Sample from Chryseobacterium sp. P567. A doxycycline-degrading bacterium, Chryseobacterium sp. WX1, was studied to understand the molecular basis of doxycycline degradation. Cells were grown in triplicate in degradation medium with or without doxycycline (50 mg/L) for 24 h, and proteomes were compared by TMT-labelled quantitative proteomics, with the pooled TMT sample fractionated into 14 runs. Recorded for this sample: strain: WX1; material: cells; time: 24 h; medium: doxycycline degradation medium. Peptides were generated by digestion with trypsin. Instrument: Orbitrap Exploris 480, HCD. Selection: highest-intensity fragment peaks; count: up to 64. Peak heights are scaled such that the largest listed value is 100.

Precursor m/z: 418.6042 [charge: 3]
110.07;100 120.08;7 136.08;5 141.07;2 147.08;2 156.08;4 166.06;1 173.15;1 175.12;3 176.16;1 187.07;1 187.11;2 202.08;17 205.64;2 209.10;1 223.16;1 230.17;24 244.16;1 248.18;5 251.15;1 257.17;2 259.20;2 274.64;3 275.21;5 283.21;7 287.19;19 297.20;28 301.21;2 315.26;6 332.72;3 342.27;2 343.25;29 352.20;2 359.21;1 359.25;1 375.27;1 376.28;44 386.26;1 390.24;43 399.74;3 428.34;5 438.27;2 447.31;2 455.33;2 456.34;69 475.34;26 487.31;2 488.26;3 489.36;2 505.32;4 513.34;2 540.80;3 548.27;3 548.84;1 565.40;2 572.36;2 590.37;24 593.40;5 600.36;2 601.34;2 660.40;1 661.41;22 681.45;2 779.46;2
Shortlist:
1. [TMT6plex]-IIHADVK[TMT6plex]	98%
Mods: a TMT 6/10/11-plex tag on the N-terminus and a TMT 6/10/11-plex tag on K7
Chemical formula: C52[13C]8H102N12[15N]2O14
Calculated monoisotopic mass: 1252.7909 Da
Error: -0.1 ppm
Cleavages seen: 6 of 6
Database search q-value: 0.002
Residues whose order the peaks leave open: none
Fragment matches: Imm-H at 110.07, b2 at 456.34, y1 at 376.28, b5^2 at 390.24, b1 at 343.25, b3^2 at 297.20, y2 at 475.34, whole tag at 230.17, y3 at 590.37, y4 at 661.41, a1 at 315.26, a2 at 428.34, b3 at 593.40, b4^2 at 332.72, y5^2 at 399.74, b5 at 779.46, a3 at 565.40, y3-H2O at 572.36, int(HA) at 209.10, int(AD) at 187.07, int(IH) at 251.15, int(IH-CO) at 223.16, y1-NH3 at 359.25